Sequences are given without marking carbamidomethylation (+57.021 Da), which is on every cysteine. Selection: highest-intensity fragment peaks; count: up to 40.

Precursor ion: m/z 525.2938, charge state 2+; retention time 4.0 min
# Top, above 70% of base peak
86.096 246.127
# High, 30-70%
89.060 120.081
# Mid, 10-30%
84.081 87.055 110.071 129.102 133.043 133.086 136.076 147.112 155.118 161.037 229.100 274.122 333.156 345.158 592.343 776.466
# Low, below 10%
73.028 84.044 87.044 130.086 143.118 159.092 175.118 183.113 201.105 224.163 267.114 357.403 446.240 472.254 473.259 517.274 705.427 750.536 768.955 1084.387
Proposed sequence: CLALFNALK, near certain, 99%
Modifications: only the fixed ones | Elemental formula: C48H80N12O12S | Theoretical neutral mass: 1048.5739 Da | Precursor mass error: -0.8 ppm | Explained intensity: 68% | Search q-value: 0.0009
Fragment annotation: 84.081 -> imm K-17; 86.096 -> imm L/I; 87.055 -> imm N; 120.081 -> imm F; 129.102 -> y1-18; 130.086 -> y1-17; 133.043 -> a1; 147.112 -> y1; 246.127 -> a2; 274.122 -> b2; 333.156 -> FNA internal; 345.158 -> b3; 446.240 -> ALFN internal; 592.343 -> y5; 705.427 -> y6; 776.466 -> y7

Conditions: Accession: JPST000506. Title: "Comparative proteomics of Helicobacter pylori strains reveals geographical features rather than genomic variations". Experimental condition: organism: Helicobacter pylori. Proteins were digested with trypsin.